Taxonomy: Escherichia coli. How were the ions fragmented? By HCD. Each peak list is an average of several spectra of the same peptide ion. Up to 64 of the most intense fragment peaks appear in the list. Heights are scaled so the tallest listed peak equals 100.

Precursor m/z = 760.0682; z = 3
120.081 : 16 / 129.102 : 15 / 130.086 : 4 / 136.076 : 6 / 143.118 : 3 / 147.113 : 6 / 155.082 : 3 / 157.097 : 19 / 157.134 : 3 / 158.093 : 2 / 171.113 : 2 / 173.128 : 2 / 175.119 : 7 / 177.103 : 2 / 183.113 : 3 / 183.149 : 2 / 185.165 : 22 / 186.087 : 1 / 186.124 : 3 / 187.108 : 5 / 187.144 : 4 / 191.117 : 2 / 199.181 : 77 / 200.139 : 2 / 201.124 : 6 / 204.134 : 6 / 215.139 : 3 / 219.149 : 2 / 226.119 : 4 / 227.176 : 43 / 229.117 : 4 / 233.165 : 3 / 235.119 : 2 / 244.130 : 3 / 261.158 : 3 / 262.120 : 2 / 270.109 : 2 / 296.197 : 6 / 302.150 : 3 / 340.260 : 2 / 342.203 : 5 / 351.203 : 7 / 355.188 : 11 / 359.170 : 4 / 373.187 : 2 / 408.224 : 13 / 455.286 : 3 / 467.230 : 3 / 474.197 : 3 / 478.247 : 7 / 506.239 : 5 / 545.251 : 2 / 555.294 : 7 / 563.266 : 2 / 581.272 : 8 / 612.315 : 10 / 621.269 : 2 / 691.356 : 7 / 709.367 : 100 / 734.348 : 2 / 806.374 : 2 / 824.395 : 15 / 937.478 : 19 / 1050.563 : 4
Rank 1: C(+57.02)EQAGIAKEKLLLDPGFGFGK
Match probability: 0.99
Alternatives: none found
Formula: C103H164N26O30S
Monoisotopic mass: 2277.1827 Da
Share of listed intensity explained: 75%
Protein: Dihydropteroate synthase (folP, P0AC13)
Location: 172-192
Ions assigned:
mz,ion
120.08,Imm-F
129.10,y1-18
130.09,y1-17
143.12,GI-28 internal
147.11,y1
155.08,PG internal
171.11,GI internal
186.12,y2-18
187.11,y2-17
199.18,LL-28 internal
200.14,AK internal
201.12,LD-28 internal
204.13,y2
227.18,LL internal
229.12,LD internal
262.12,GFG internal
270.11,DPG internal
302.15,PGF internal
340.26,LLL internal
342.20,LLD internal
351.20,y3
355.19,y7^2
359.17,PGFG internal
408.22,y4
455.29,LLLD internal
506.24,PGFGF internal
555.29,y5
563.27,PGFGFG internal
612.32,y6
709.37,y7
824.40,y8
937.48,y9
1050.56,y10